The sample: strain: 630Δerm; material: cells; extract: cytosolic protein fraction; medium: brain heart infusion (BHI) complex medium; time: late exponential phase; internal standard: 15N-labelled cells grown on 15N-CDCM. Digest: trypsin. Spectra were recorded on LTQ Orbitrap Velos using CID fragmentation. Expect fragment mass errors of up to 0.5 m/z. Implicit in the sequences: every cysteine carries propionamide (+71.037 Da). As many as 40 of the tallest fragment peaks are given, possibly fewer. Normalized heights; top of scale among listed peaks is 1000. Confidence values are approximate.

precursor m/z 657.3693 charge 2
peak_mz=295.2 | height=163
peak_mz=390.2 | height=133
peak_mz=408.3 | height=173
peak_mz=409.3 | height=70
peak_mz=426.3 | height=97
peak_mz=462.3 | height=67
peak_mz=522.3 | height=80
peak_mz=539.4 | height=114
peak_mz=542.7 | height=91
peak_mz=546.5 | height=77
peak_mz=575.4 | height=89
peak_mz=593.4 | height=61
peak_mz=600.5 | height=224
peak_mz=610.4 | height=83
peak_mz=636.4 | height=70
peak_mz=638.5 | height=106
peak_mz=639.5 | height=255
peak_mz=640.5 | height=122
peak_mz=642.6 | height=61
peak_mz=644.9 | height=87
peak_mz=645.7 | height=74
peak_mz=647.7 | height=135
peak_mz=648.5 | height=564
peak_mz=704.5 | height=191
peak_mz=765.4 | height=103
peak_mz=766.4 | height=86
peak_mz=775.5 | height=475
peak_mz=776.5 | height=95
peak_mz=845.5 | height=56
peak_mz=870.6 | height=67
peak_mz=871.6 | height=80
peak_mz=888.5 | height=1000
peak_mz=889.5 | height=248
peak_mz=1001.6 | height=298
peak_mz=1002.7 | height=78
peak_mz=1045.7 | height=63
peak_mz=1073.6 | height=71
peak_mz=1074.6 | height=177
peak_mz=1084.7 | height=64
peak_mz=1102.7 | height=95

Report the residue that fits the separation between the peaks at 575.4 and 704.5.
A residue mass of 129.0, that of glutamate (E), matches the observed gap of 129.1.

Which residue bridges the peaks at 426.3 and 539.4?
Observed 113.1, residue mass 113.1, matched to leucine or isoleucine (L/I).

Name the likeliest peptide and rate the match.
  NPTIIAEIDSLK (prob. 99%)

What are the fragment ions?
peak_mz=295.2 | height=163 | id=b3-H2O
peak_mz=390.2 | height=133 | id=?
peak_mz=408.3 | height=173 | id=b4-H2O
peak_mz=409.3 | height=70 | id=?
peak_mz=426.3 | height=97 | id=b4
peak_mz=462.3 | height=67 | id=y4
peak_mz=522.3 | height=80 | id=b5-NH3
peak_mz=539.4 | height=114 | id=b5
peak_mz=542.7 | height=91 | id=?
peak_mz=546.5 | height=77 | id=?
peak_mz=575.4 | height=89 | id=y5
peak_mz=593.4 | height=61 | id=b6-NH3
peak_mz=600.5 | height=224 | id=y11++
peak_mz=610.4 | height=83 | id=b6
peak_mz=636.4 | height=70 | id=?
peak_mz=638.5 | height=106 | id=?
peak_mz=639.5 | height=255 | id=?
peak_mz=640.5 | height=122 | id=?
peak_mz=642.6 | height=61 | id=?
peak_mz=644.9 | height=87 | id=?
peak_mz=645.7 | height=74 | id=?
peak_mz=647.7 | height=135 | id=?
peak_mz=648.5 | height=564 | id=parent-H2O++
peak_mz=704.5 | height=191 | id=y6
peak_mz=765.4 | height=103 | id=?
peak_mz=766.4 | height=86 | id=?
peak_mz=775.5 | height=475 | id=y7
peak_mz=776.5 | height=95 | id=y7 M+1
peak_mz=845.5 | height=56 | id=?
peak_mz=870.6 | height=67 | id=y8-H2O
peak_mz=871.6 | height=80 | id=y8-NH3
peak_mz=888.5 | height=1000 | id=y8
peak_mz=889.5 | height=248 | id=y8 M+1
peak_mz=1001.6 | height=298 | id=y9
peak_mz=1002.7 | height=78 | id=y9 M+1
peak_mz=1045.7 | height=63 | id=?
peak_mz=1073.6 | height=71 | id=?
peak_mz=1074.6 | height=177 | id=?
peak_mz=1084.7 | height=64 | id=y10-H2O
peak_mz=1102.7 | height=95 | id=y10

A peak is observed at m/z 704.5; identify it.
m/z 704.5 = y6; the last 6 residues (EIDSLK), charge 1+.